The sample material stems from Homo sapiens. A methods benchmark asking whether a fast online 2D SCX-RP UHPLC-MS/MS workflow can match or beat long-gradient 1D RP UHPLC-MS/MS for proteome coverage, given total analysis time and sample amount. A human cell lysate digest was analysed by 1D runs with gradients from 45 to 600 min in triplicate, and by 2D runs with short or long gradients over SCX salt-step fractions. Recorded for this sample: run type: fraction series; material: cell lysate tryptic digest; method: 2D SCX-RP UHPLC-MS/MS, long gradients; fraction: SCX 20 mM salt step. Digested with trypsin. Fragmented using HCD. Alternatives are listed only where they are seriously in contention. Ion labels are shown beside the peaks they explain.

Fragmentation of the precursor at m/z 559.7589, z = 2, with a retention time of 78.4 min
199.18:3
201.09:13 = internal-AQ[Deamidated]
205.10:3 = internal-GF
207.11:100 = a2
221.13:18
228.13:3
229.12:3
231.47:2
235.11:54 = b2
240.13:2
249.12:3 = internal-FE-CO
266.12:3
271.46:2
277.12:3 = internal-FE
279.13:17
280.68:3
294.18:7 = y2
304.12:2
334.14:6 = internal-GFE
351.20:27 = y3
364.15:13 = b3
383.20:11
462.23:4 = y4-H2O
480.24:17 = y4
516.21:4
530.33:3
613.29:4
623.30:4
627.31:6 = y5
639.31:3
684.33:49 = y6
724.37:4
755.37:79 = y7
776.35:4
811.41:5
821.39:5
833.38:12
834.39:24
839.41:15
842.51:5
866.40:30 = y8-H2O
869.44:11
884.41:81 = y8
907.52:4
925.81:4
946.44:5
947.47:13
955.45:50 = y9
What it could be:
1. YAQ[Deamidated]AGFEGFK (0.99)
PTMs: deamidation on Q3 | Monoisotopic mass: 1117.5080 Da | Bonds covered: 8 of 9 | Protein match: U5 small nuclear ribonucleoprotein 200 kDa helicase (SNRNP200, O75643) | Taxon: Homo sapiens | Measured neutral mass: 1117.503 Da | Residues the ladder does not order: F9-K10